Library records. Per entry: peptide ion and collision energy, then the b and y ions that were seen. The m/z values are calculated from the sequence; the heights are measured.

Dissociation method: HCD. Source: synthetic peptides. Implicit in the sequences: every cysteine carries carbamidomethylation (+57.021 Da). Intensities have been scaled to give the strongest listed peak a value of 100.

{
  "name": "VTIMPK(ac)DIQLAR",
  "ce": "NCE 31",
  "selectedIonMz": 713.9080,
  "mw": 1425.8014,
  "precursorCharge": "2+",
  "mass": [175.119, 201.123, 246.156, 314.207, 359.240, 443.261, 445.248, 487.299, 491.788, 557.308, 600.383, 715.410, 885.515, 982.568, 1113.609, 1226.693],
  "ab": [2, 7, 2, 8, 2, 1, 1, 2, 57, 17, 9, 8, 6, 100, 24, 6],
  "assignment": ["y(1)+", "b(2)+", "y(2)+", "b(3)+", "y(3)+", "y(7)++", "b(4)+", "y(4)+", "y(8)++", "y(9)++", "y(5)+", "y(6)+", "y(7)+", "y(8)+", "y(9)+", "y(10)+"]
}

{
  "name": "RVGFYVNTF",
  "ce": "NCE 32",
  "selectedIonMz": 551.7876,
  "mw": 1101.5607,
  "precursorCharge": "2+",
  "mass": [166.086, 267.134, 312.169, 313.198, 381.177, 460.267, 469.248, 623.330, 722.398, 836.441, 937.489],
  "ab": [40, 30, 2, 3, 3, 27, 6, 100, 81, 87, 17],
  "assignment": ["y(1)+", "y(2)+", "b(5)++", "b(3)+", "y(3)+", "b(4)+", "b(8)++", "b(5)+", "b(6)+", "b(7)+", "b(8)+"]
}

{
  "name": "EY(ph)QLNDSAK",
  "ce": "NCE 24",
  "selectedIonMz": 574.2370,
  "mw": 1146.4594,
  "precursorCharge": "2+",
  "mass": [147.113, 218.150, 305.182, 373.080, 388.201, 420.209, 501.138, 509.716, 534.252, 614.222, 647.336, 775.394, 843.292, 1018.424],
  "ab": [13, 12, 28, 12, 2, 40, 8, 2, 100, 4, 62, 30, 2, 4],
  "assignment": ["y(1)+", "y(2)+", "y(3)+", "b(2)+", "y(7)++", "y(4)+", "b(3)+", "y(8)++", "y(5)+", "b(4)+", "y(6)+", "y(7)+", "b(6)+", "y(8)+"]
}

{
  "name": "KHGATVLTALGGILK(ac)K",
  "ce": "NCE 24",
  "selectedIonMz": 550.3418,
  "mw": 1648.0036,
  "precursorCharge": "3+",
  "mass": [147.113, 317.218, 354.214, 385.760, 404.737, 421.279, 430.302, 440.256, 496.798, 525.309, 543.386, 553.819, 594.336, 600.408, 610.362, 657.429, 707.420, 751.956, 770.513, 808.468, 841.551, 879.505, 942.598],
  "ab": [8, 7, 7, 8, 11, 3, 14, 50, 26, 15, 3, 11, 5, 27, 6, 100, 9, 12, 25, 3, 12, 36, 8],
  "assignment": ["y(1)+", "y(2)+", "b(7)++", "y(7)++", "b(8)++", "y(8)++", "y(3)+", "b(9)++", "b(10)++", "b(11)++", "y(4)+", "b(12)++", "b(6)+", "y(5)+", "b(13)++", "y(6)+", "b(7)+", "b(15)++", "y(7)+", "b(8)+", "y(8)+", "b(9)+", "y(9)+"]
}

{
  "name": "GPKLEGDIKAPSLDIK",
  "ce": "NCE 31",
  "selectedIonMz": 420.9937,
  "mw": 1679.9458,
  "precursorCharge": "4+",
  "mass": [147.113, 155.081, 244.658, 260.197, 263.155, 283.176, 291.666, 336.700, 337.194, 349.179, 372.219, 375.224, 396.261, 436.266, 469.769, 488.308, 492.808, 505.287, 525.303, 550.322, 575.340, 578.832, 582.325, 597.330, 643.354, 672.393, 697.352, 743.430, 810.436, 871.525, 938.531, 1009.568],
  "ab": [81, 12, 5, 100, 6, 19, 3, 11, 6, 8, 3, 52, 42, 11, 5, 30, 9, 42, 19, 3, 23, 9, 9, 27, 5, 30, 22, 25, 17, 3, 3, 3],
  "assignment": ["y(1)+", "b(2)+", "y(4)++", "y(2)+", "b(5)++", "b(3)+", "b(6)++", "y(6)++", "b(10)+++", "b(7)++", "y(7)++", "y(3)+", "b(4)+", "y(8)++", "b(9)++", "y(4)+", "y(9)++", "b(10)++", "b(5)+", "y(10)++", "y(5)+", "y(11)++", "b(6)+", "b(12)++", "y(12)++", "y(6)+", "b(7)+", "y(7)+", "b(8)+", "y(8)+", "b(9)+", "b(10)+"]
}

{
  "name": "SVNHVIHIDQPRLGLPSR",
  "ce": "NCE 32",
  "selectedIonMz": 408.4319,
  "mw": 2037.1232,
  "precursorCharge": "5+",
  "mass": [175.119, 180.106, 187.108, 262.151, 359.204, 380.216, 394.214, 438.210, 448.277, 450.756, 463.597, 466.253, 472.288, 503.948, 508.270, 512.307, 522.955, 529.309, 534.314, 537.278, 569.820, 572.299, 626.362, 642.393, 650.362, 694.891, 751.434, 783.929, 787.421],
  "ab": [59, 45, 11, 64, 100, 14, 21, 9, 15, 4, 12, 9, 3, 4, 9, 27, 40, 4, 7, 13, 28, 4, 28, 4, 18, 7, 7, 12, 8],
  "assignment": ["y(1)+", "y(3)++", "b(2)+", "y(2)+", "y(3)+", "y(10)+++", "b(7)++", "b(4)+", "y(8)++", "b(8)++", "y(12)+++", "b(12)+++", "y(4)+", "b(13)+++", "b(9)++", "y(9)++", "b(14)+++", "y(5)+", "y(14)+++", "b(5)+", "y(10)++", "b(10)++", "y(11)++", "y(6)+", "b(6)+", "y(12)++", "y(13)++", "b(14)++", "b(7)+"]
}

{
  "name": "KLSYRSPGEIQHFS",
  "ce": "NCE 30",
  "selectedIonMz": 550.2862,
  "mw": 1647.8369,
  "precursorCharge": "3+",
  "mass": [106.050, 242.186, 253.118, 390.177, 509.769, 566.311, 630.341, 660.820, 698.870, 704.336, 760.878, 914.437, 1001.469, 1259.674],
  "ab": [5, 10, 32, 23, 12, 16, 78, 9, 60, 100, 100, 7, 5, 6],
  "assignment": ["y(1)+", "b(2)+", "y(2)+", "y(3)+", "b(9)++", "b(10)++", "b(11)++", "y(11)++", "b(12)++", "y(12)++", "y(13)++", "y(8)+", "y(9)+", "b(11)+"]
}

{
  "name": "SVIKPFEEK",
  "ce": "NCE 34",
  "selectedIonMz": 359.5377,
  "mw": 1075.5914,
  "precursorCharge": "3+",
  "mass": [147.113, 187.108, 276.155, 325.163, 389.211, 405.198, 552.266, 649.319, 777.414],
  "ab": [19, 13, 18, 7, 5, 17, 23, 100, 9],
  "assignment": ["y(1)+", "b(2)+", "y(2)+", "y(5)++", "y(6)++", "y(3)+", "y(4)+", "y(5)+", "y(6)+"]
}

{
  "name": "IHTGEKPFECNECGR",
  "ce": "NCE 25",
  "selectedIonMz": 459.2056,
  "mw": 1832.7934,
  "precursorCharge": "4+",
  "mass": [175.119, 196.589, 232.140, 251.150, 261.110, 269.635, 318.132, 333.682, 347.178, 352.198, 392.171, 398.147, 409.219, 455.743, 481.550, 520.264, 521.214, 538.262, 574.244, 600.279, 635.257, 657.301, 666.357, 721.822],
  "ab": [13, 5, 100, 40, 2, 2, 2, 2, 5, 8, 99, 3, 2, 19, 2, 36, 20, 10, 2, 21, 3, 19, 4, 24],
  "assignment": ["y(1)+", "y(3)++", "y(2)+", "b(2)+", "y(4)++", "b(5)++", "y(5)++", "b(6)++", "b(9)+++", "b(3)+", "y(3)+", "y(6)++", "b(4)+", "b(8)++", "b(12)+++", "b(9)++", "y(4)+", "b(5)+", "y(14)+++", "b(10)++", "y(5)+", "b(11)++", "b(6)+", "b(12)++"]
}

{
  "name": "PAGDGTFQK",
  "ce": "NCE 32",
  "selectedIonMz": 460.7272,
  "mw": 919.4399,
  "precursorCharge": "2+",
  "mass": [147.113, 169.097, 226.119, 275.171, 341.146, 422.240, 499.215, 580.309, 695.336, 752.357, 823.394],
  "ab": [17, 38, 11, 26, 13, 13, 14, 31, 12, 85, 100],
  "assignment": ["y(1)+", "b(2)+", "b(3)+", "y(2)+", "b(4)+", "y(3)+", "b(6)+", "y(5)+", "y(6)+", "y(7)+", "y(8)+"]
}

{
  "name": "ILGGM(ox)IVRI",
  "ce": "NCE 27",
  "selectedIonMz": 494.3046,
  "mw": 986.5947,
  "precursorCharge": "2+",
  "mass": [227.175, 284.197, 288.203, 381.221, 387.271, 437.763, 500.355, 647.391, 704.412, 761.434, 874.518],
  "ab": [19, 2, 3, 2, 3, 17, 4, 2, 5, 100, 19],
  "assignment": ["b(2)+", "b(3)+", "y(2)+", "y(7)++", "y(3)+", "y(8)++", "y(4)+", "y(5)+", "y(6)+", "y(7)+", "y(8)+"]
}

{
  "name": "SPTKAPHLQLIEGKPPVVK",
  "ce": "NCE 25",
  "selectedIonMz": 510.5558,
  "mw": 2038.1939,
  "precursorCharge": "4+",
  "mass": [147.113, 185.092, 270.181, 360.195, 362.739, 480.767, 537.309, 539.355, 593.851, 598.681, 604.374, 619.044, 631.703, 658.372, 660.916, 686.883, 750.930],
  "ab": [14, 14, 43, 14, 57, 14, 29, 100, 29, 14, 14, 86, 43, 71, 29, 29, 14],
  "assignment": ["y(1)+", "b(2)+", "y(5)++", "b(7)++", "y(7)++", "b(9)++", "b(10)++", "y(5)+", "b(11)++", "b(17)+++", "y(11)++", "y(17)+++", "b(18)+++", "b(12)++", "y(12)++", "b(13)++", "b(14)++"]
}

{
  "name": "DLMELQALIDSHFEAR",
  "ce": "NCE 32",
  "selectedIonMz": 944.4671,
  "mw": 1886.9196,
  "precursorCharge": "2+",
  "mass": [175.119, 229.118, 246.156, 360.159, 375.199, 489.201, 522.267, 544.280, 579.799, 602.285, 643.828, 659.326, 700.370, 730.344, 746.358, 764.891, 801.381, 821.893, 830.412, 861.385, 886.954, 914.465, 974.469, 1027.549, 1087.553, 1142.576, 1158.590, 1286.649, 1399.733, 1528.775, 1642.778, 1659.816, 1713.815],
  "ab": [10, 54, 22, 44, 10, 67, 14, 3, 4, 22, 7, 13, 12, 7, 64, 8, 30, 2, 9, 70, 3, 10, 77, 2, 74, 2, 100, 65, 29, 14, 3, 4, 1],
  "assignment": ["y(1)+", "b(2)+", "y(2)+", "b(3)+", "y(3)+", "b(4)+", "y(4)+", "y(9)++", "y(10)++", "b(5)+", "y(11)++", "y(5)+", "y(12)++", "b(6)+", "y(6)+", "y(13)++", "b(7)+", "b(14)++", "y(14)++", "y(7)+", "y(15)++", "b(8)+", "y(8)+", "b(9)+", "y(9)+", "b(10)+", "y(10)+", "y(11)+", "y(12)+", "y(13)+", "b(14)+", "y(14)+", "b(15)+"]
}

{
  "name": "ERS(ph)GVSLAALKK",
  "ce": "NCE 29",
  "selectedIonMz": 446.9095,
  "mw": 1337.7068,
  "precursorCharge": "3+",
  "mass": [147.113, 230.168, 265.687, 275.208, 286.151, 322.229, 348.639, 365.745, 388.292, 405.181, 453.149, 459.329, 530.366, 596.808, 609.239, 643.450, 696.271, 730.482, 809.355, 880.392],
  "ab": [10, 4, 19, 21, 4, 9, 3, 10, 19, 2, 2, 56, 100, 2, 22, 22, 11, 24, 5, 3],
  "assignment": ["y(1)+", "y(4)++", "y(5)++", "y(2)+", "b(2)+", "y(6)++", "b(6)++", "y(7)++", "y(3)+", "b(7)++", "b(3)+", "y(4)+", "y(5)+", "b(11)++", "b(5)+", "y(6)+", "b(6)+", "y(7)+", "b(7)+", "b(8)+"]
}